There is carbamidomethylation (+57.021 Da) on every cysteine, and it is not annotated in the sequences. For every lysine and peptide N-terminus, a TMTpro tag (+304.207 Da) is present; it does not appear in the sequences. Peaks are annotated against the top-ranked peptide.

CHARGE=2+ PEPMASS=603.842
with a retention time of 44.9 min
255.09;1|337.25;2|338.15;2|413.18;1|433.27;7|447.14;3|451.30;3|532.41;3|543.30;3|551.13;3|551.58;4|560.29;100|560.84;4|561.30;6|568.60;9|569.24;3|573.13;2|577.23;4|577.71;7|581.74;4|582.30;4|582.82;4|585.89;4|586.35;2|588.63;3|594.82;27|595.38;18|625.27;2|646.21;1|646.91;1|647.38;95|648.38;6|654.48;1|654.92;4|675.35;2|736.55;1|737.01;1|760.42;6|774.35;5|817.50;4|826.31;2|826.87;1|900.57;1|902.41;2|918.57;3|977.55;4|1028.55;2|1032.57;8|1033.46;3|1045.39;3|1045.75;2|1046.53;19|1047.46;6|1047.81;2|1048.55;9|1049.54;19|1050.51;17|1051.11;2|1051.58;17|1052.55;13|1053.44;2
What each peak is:
ion	m/z
y4	447.14
y5 +I	560.29
y6 +D	675.35
y6(2+)	338.15
y7 +V	774.35
b1 +Q	433.27
b2 +V	532.41
b3 +D	647.38
b4 +I	760.42
b5 +G	817.50
b6 +T	918.57
b7 +N	1032.57
y5-NH3	543.30
parent-H2O(2+)	594.82
b3 iso1	648.38
b7 iso1	1033.46
Likeliest peptide: QVDIGTNR
Match probability: 0.99
Modifications: only the fixed ones
Molecular formula: C44[13C]7H88N14[15N]2O17
Matched intensity: 55%
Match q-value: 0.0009
Protein: MurNAc-LAA domain-containing protein (KY5_2376, A0A291Q7I6)
Residues: 147-154
Organism: Streptomyces formicae

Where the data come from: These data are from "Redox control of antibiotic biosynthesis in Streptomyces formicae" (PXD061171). The sample was obtained from Streptomyces formicae. Conditions of this sample: material: whole-cell biomass; medium: SFM agar; time: 5 days growth. Proteolytic enzyme: trypsin. Which instrument and fragmentation? Orbitrap Eclipse and CID. Fragment masses are of low resolution, good to about 0.5 m/z.